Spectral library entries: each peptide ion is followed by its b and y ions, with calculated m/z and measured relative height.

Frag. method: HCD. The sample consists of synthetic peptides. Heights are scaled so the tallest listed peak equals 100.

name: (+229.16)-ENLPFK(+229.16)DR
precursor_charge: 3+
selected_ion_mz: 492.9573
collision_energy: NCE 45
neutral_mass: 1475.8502
#M/Z;rel_int;Annotation
175.119;82.0;y_1
290.146;6.0;y_2
359.213;50.0;b_1
446.266;15.0;y_5^2
473.256;100.0;b_2
502.808;4.0;y_6^2
559.830;3.0;y_7^2
586.340;35.0;b_3
647.404;2.0;y_3
651.877;5.0;b_7^2
683.393;3.0;b_4
794.472;4.0;y_4
830.461;7.0;b_5
891.525;15.0;y_5
1004.609;2.0;y_6
$$$$

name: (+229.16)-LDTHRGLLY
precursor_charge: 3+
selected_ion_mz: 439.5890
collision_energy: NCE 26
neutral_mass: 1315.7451
#M/Z;rel_int;Annotation
182.081;34.0;y_1
295.165;5.0;y_2
343.254;1.0;b_1
379.719;2.0;y_6^2
426.748;4.0;b_5^2
430.243;12.0;y_7^2
455.259;12.0;b_6^2
458.281;28.0;b_2
511.801;100.0;b_7^2
559.329;4.0;b_3
568.343;98.0;b_8^2
621.372;3.0;y_5
758.431;1.0;y_6
$$$$

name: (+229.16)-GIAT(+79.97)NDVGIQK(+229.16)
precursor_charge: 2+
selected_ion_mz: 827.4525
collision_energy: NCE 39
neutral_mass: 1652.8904
#M/Z;rel_int;Annotation
287.192;40.0;b_1
376.276;100.0;y_1
400.276;34.0;b_2
471.313;17.0;b_3
504.334;39.0;y_2
617.418;11.0;y_3
674.440;24.0;y_4
773.508;27.0;y_5
888.535;5.0;y_6
1002.578;9.0;y_7
$$$$

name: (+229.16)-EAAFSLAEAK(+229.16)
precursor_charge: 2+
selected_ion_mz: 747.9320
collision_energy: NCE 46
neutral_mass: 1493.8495
#M/Z;rel_int;Annotation
359.213;100.0;b_1
376.276;32.0;y_1
430.250;87.0;b_2
447.313;30.0;y_2
501.287;79.0;b_3
576.355;10.0;y_3
647.393;13.0;y_4
648.355;39.0;b_4
735.387;37.0;b_5
760.477;3.0;y_5
847.509;5.0;y_6
848.472;9.0;b_6
919.509;7.0;b_7
994.577;1.0;y_7
1048.551;3.0;b_8
$$$$

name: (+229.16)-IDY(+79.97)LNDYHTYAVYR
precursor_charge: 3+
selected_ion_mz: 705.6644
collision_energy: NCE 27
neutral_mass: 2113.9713
#M/Z;rel_int;Annotation
175.119;31.0;y_1
338.182;11.0;y_2
343.254;15.0;b_1
455.233;66.0;y_7^2
458.281;12.0;b_2
508.288;11.0;y_4
536.764;100.0;y_8^2
594.278;17.0;y_9^2
651.299;9.0;y_10^2
671.351;53.0;y_5
672.297;56.0;b_8^2
701.311;26.0;b_3
722.821;32.0;b_9^2
772.399;89.0;y_6
804.353;12.0;b_10^2
814.395;12.0;b_4
829.356;8.0;y_12^2
839.871;22.0;b_11^2
889.405;19.0;b_12^2
909.458;30.0;y_7
928.438;16.0;b_5
970.937;12.0;b_13^2
1043.465;72.0;b_6
1206.528;28.0;b_7
$$$$

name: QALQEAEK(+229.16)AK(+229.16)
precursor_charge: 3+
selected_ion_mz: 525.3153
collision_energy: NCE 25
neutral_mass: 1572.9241
#M/Z;rel_int;Annotation
200.103;22.4;b_2
313.187;22.4;b_3
376.276;24.1;y_1
402.789;27.6;y_3^2
447.313;27.6;y_2
467.310;53.5;y_4^2
502.829;84.5;y_5^2
564.317;5.2;b_8^2
567.350;100.0;y_6^2
631.379;79.3;y_7^2
687.922;82.8;y_8^2
723.440;10.3;y_9^2
$$$$

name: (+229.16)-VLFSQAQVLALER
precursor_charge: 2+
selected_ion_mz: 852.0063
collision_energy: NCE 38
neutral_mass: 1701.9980
#M/Z;rel_int;Annotation
175.119;55.0;y_1
304.162;7.0;y_2
329.239;100.0;b_1
417.246;7.0;y_3
442.323;55.0;b_2
488.283;9.0;y_4
589.391;42.0;b_3
676.423;10.0;b_4
700.435;4.0;y_6
804.482;14.0;b_5
828.494;6.0;y_7
875.519;13.0;b_6
899.531;10.0;y_8
1003.577;16.0;b_7
1027.589;7.0;y_9
1102.646;8.0;b_8
1114.621;20.0;y_10
1215.730;4.0;b_9
1261.690;22.0;y_11
1286.767;3.0;b_10
1374.774;26.0;y_12
1528.894;2.0;b_12
$$$$

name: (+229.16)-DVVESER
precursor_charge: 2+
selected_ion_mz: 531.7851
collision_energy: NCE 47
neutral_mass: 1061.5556
#M/Z;rel_int;Annotation
175.119;100.0;y_1
304.162;9.0;y_2
345.197;67.0;b_1
391.194;34.0;y_3
444.266;75.0;b_2
520.236;8.0;y_4
543.334;51.0;b_3
619.305;8.0;y_5
672.377;30.0;b_4
718.373;38.0;y_6
759.409;8.0;b_5
$$$$

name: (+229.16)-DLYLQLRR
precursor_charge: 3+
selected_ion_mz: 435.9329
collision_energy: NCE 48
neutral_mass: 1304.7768
#M/Z;rel_int;Annotation
175.119;41.0;y_1
343.227;1.0;y_5^2
345.197;100.0;b_1
424.759;2.0;y_6^2
458.281;39.0;b_2
481.301;1.0;y_7^2
621.345;10.0;b_3
734.429;1.0;b_4
$$$$

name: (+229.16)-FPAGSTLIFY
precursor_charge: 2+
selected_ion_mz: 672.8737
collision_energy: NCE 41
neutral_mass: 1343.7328
#M/Z;rel_int;Annotation
182.081;12.0;y_1
329.150;14.0;y_2
377.239;46.0;b_1
474.291;3.0;b_2
545.328;19.0;b_3
602.350;26.0;b_4
689.382;38.0;b_5
790.430;100.0;b_6
903.514;44.0;b_7
1016.598;4.0;b_8
$$$$

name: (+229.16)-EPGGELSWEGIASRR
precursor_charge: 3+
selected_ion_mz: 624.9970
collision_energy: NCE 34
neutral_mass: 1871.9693
#M/Z;rel_int;Annotation
175.119;44.4;y_1
330.201;66.7;y_6^2
331.220;33.3;y_2
359.213;77.8;b_1
487.762;11.1;y_8^2
489.289;11.1;y_4
531.278;11.1;y_9^2
570.308;22.2;b_4
587.820;33.3;y_10^2
659.395;22.2;y_6
699.351;77.8;b_5
757.889;100.0;y_14^2
812.435;22.2;b_6
849.936;11.1;b_14^2
899.467;33.3;b_7
$$$$